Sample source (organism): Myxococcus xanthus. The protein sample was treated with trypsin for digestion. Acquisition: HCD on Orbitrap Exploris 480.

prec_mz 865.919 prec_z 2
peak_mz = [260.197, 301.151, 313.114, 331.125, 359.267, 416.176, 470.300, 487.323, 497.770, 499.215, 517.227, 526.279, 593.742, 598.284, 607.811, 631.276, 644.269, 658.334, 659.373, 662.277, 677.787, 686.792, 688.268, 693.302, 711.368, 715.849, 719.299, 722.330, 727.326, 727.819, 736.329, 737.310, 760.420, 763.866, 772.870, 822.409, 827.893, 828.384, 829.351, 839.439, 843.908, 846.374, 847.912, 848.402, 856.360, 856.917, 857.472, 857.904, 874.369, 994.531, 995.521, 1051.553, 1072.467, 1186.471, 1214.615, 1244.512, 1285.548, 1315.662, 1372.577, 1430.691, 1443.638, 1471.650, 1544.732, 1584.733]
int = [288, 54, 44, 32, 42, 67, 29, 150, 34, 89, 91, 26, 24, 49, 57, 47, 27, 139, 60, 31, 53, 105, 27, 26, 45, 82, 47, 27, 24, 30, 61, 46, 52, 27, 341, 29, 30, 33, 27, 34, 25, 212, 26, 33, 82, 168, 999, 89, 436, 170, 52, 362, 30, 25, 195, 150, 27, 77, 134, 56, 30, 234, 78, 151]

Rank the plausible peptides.
SVNDTYGHPTGDQVLK
Confidence: secure, 99%
Close rivals: nothing close

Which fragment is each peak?
260.197 y(2), 301.151 b(3), 313.114 NDT-H2O internal, 331.125 NDT internal, 359.267 y(3), 416.176 b(4), 470.300 y(4)-NH3, 487.323 y(4), 497.770 y(9)^2, 499.215 b(5)-H2O, 517.227 b(5), 526.279 y(10)^2, 598.284 PTGDQV internal, 607.811 y(11)^2, 658.334 y(12)^2, 659.373 y(6), 662.277 b(6)-H2O, 677.787 b(13)-H2O^2, 686.792 b(13)^2, 715.849 y(13)^2, 719.299 b(7)-H2O, 727.326 b(14)-H2O^2, 727.819 b(14)-NH3^2, 736.329 b(14)^2, 737.310 b(7), 760.420 y(7), 763.866 y(14)-H2O^2, 772.870 y(14)^2, 822.409 y(15)^2, 846.374 a(8), 856.360 b(8)-H2O, 856.917 prec-H2O^2, 857.472 y(8), 874.369 b(8), 994.531 y(9), 1051.553 y(10), 1072.467 b(10), 1214.615 y(11), 1244.512 b(12), 1315.662 y(12), 1372.577 b(13), 1430.691 y(13), 1471.650 b(14), 1544.732 y(14), 1584.733 b(15)

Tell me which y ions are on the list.
y2, y3, y4, y6, y7, y8, y9, y10, y11, y12, y13, y14 and y15.

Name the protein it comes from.
diguanylate cyclase (HNV28_36875, A0A7Y4IR32), residues 589 to 604; the same sequence is also encoded elsewhere (other genes: 1).

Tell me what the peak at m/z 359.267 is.
Assignment for m/z 359.267: y(3), i.e. the last 3 residues (VLK), charge 1+.

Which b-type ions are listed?
b3, b4, b5, b7, b8, b10, b12, b13, b14 and b15.